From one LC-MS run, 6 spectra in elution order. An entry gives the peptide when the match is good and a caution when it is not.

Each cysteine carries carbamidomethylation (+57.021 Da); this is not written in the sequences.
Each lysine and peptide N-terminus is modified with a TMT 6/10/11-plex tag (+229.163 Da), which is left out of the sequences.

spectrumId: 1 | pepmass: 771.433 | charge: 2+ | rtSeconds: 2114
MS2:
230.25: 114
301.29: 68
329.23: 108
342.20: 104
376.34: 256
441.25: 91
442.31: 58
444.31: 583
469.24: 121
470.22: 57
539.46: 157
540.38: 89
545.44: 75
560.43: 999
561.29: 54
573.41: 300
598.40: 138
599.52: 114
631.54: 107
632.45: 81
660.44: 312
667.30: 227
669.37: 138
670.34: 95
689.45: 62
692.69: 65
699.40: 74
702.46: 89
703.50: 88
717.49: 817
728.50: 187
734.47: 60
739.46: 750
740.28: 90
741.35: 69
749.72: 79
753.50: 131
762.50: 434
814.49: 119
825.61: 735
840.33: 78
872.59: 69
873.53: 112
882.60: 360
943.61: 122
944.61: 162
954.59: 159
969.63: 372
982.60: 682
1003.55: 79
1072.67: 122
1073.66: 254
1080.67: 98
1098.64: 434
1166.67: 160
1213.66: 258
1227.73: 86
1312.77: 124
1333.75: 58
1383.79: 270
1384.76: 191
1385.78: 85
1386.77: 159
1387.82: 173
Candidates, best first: {"VDESGPPAPSK": 0.99}
Matched peaks:
y1	376.34
y3	560.43
y4	631.54
y5	728.50
y6	825.61
y7	882.60
y8	969.63
y9	1098.64
y10	1213.66
b1	329.23
b2	444.31
b3	573.41
b4	660.44
b5	717.49
b6	814.49
b8	982.60
b10	1166.67
y9-H2O	1080.67
y10-H2O++	598.40
b5-H2O	699.40
a1	301.29
a3	545.44
a5	689.45
a8	954.59
p-H2O++	762.50
y3 M+1	561.29

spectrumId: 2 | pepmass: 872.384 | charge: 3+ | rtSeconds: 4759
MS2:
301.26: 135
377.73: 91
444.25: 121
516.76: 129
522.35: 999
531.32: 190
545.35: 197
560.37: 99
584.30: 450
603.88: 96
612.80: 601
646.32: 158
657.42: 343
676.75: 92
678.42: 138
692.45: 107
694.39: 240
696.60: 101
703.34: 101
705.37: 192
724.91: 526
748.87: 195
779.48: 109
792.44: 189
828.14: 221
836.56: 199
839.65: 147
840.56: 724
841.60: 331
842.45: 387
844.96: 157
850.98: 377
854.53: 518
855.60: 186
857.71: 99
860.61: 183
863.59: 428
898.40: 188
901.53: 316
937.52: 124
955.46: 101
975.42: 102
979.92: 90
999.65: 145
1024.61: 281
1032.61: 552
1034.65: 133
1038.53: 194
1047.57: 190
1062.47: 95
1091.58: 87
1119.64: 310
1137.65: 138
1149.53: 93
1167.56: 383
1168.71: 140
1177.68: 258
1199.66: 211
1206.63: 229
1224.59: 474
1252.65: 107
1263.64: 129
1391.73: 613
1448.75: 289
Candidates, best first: {"APGSDPFMSSGQGPN[Deamidated]GGM[Oxidation]GDPYSR": 0.95}
Matched peaks:
y4	522.35
y6	694.39
y8	898.40
y9	955.46
y11	1167.56
y11++	584.30
y12	1224.59
y12++	612.80
y13++	676.75
y14++	705.37
y15++	748.87
y16++	792.44
y19++	979.92
b1	301.26
b5	657.42
b7	901.53
b8	1032.61
b9	1119.64
b10	1206.63
b11	1263.64
b12	1391.73
b13	1448.75
b13++	724.91
b20++	1047.57
b22++	1177.68
y9-H2O	937.52
b20-H2O++	1038.53
a9	1091.58
y12-H2O++ or b10++	603.88
b12++ or y14-H2O++	696.60
y11 M+1	1168.71

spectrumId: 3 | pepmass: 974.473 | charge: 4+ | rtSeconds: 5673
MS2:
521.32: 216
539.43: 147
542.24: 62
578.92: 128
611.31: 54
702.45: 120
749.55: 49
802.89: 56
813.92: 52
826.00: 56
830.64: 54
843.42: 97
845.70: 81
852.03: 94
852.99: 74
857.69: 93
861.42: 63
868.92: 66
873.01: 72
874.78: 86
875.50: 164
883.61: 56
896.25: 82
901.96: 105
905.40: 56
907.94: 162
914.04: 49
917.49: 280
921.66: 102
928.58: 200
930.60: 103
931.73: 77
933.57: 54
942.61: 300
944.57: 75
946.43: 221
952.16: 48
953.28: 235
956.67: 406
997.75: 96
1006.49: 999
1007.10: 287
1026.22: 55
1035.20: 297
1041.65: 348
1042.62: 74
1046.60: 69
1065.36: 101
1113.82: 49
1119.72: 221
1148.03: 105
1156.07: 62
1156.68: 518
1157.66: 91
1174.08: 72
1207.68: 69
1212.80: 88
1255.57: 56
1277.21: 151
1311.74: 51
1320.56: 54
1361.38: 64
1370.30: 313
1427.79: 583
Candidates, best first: {"Q[Deamidated]LSQATAAATNHTTDNGVGPEEESVDPNQYYK": 0.75, "QLSQATAAATNHTTDN[Deamidated]GVGPEEESVDPNQYYK": 0.10, "QLSQ[Deamidated]ATAAATNHTTDNGVGPEEESVDPNQYYK": 0.05, "QLSQATAAATN[Deamidated]HTTDNGVGPEEESVDPNQYYK": 0.05}
Matched peaks (first sequence):
y2	539.43
y3	702.45
y4	830.64
y5	944.57
y6	1041.65
y7	1156.68
y7++	578.92
y13++	914.04
y14++	942.61
b7	930.60
b14++	813.92
b16++	928.58
b18++	1006.49
b19++	1035.20
b21++	1148.03
b22++	1212.80
b23++	1277.21
b25++	1370.30
b26++	1427.79
b18-H2O++	997.75
b19-H2O++	1026.22
b24-H2O++	1311.74
y6++ or y2-H2O	521.32
b7 M+1	931.73
y6 M+1	1042.62
y7 M+1	1157.66

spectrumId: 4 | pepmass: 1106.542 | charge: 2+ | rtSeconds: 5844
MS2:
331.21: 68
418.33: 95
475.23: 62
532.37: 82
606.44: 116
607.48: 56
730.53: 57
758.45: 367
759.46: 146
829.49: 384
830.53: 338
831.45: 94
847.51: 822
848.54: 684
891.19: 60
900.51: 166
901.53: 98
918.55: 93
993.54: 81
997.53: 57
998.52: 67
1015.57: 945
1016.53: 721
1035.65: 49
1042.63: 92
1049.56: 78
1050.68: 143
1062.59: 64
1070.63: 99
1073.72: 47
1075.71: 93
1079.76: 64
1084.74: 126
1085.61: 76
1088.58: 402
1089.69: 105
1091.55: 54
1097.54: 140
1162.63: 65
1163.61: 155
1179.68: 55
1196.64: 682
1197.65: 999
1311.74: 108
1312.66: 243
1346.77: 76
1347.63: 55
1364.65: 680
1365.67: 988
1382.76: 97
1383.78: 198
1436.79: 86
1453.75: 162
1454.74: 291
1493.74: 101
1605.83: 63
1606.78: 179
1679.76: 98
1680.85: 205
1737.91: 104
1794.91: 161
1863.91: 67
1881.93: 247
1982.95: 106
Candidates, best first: {"TSGGPEAADFSDQ[Deamidated]LSLGSSR": 0.70, "TSGGPEAADFSDQLSLGSSR at M+1": 0.20}
Matched peaks (first sequence):
y6	606.44
y8	848.54
y10	1050.68
y11	1197.65
y12	1312.66
y13	1383.78
y14	1454.74
y16	1680.85
y17	1737.91
y18	1794.91
y19	1881.93
b2	418.33
b3	475.23
b4	532.37
b6	758.45
b7	829.49
b8	900.51
b9	1015.57
b10	1162.63
b12	1364.65
b13	1493.74
b14	1606.78
y11-H2O	1179.68
y14-H2O	1436.79
b9-H2O	997.53
b9-NH3	998.52
b12-H2O	1346.77
a6	730.53
p-H2O++	1097.54
y6 M+1	607.48
b6 M+1	759.46
b8 M+1	901.53
b9 M+1	1016.53
b12-H2O M+1	1347.63

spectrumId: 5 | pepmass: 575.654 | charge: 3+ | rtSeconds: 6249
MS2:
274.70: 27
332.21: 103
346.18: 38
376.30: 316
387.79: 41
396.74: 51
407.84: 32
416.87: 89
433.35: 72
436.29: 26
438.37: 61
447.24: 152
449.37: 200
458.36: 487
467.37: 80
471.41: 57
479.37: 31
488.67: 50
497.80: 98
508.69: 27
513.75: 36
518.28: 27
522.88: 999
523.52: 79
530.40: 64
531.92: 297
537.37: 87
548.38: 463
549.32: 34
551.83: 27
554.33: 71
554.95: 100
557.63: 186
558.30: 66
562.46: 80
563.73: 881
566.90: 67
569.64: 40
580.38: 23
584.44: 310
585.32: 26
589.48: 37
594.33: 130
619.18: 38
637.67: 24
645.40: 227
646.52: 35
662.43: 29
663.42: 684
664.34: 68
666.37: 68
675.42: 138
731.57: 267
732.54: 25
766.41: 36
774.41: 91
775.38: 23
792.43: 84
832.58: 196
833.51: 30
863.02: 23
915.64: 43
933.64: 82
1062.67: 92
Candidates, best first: {"QLIFTTEDN[Deamidated]GK": 0.99}
Matched peaks:
y1	376.30
y2	433.35
y3	548.38
y3++	274.70
y4	663.42
y4++	332.21
y5	792.43
y5++	396.74
y6++	447.24
y7++	497.80
b2	471.41
b3	584.44
b4	731.57
b5	832.58
b5++	416.87
b6	933.64
b6++	467.37
b7	1062.67
b7++	531.92
b8++	589.48
y3-H2O	530.40
y4-H2O	645.40
y5-H2O	774.41
y8-H2O++	562.46
b5-H2O++	407.84
b6-H2O	915.64
b6-H2O++	458.36
b7-H2O++	522.88
b8-H2O++	580.38
b10++ or y10-H2O++	675.42
y3 M+1	549.32
b3 M+1	585.32
y4-H2O M+1	646.52
y4 M+1	664.34
b4 M+1	732.54
b5 M+1	833.51

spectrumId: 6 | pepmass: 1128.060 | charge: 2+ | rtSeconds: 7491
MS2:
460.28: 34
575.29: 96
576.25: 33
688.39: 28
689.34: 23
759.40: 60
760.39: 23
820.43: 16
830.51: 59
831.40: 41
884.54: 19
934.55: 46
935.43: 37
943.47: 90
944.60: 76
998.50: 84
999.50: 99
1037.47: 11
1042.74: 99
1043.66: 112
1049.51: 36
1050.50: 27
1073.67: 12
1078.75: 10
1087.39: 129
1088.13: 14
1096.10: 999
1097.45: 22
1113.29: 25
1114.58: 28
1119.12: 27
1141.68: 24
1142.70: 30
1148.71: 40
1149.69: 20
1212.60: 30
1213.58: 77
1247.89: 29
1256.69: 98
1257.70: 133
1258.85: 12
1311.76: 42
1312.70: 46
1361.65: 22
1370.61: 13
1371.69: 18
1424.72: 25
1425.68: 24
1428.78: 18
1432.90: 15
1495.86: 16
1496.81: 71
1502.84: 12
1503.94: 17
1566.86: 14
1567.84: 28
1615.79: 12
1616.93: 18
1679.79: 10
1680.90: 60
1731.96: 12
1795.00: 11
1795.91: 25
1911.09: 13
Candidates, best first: {"DDDIAALVVDN[Deamidated]GSGM[Oxidation]CK": 0.45, "DDDIAALVVDNGSGM[Oxidation]CK at M+1": 0.45}
Matched peaks (first sequence):
y6	884.54
y7	999.50
y8	1114.58
y9	1213.58
y10	1312.70
y12	1496.81
y13	1567.84
y14	1680.90
y15	1795.91
b2	460.28
b3	575.29
b4	688.39
b5	759.40
b6	830.51
b7	943.47
b8	1042.74
b9	1141.68
b10	1256.69
b11	1371.69
b12	1428.78
y8-NH3	1097.45
p-H2O++	1119.12
b3 M+1	576.25
b5 M+1	760.39
b6 M+1	831.40

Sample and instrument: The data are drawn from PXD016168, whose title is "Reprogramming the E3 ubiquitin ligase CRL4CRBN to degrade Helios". Sample organism: Homo sapiens. Digest: trypsin. Instrument: Orbitrap Fusion Lumos, CID. Fragment tolerance: 0.5 m/z.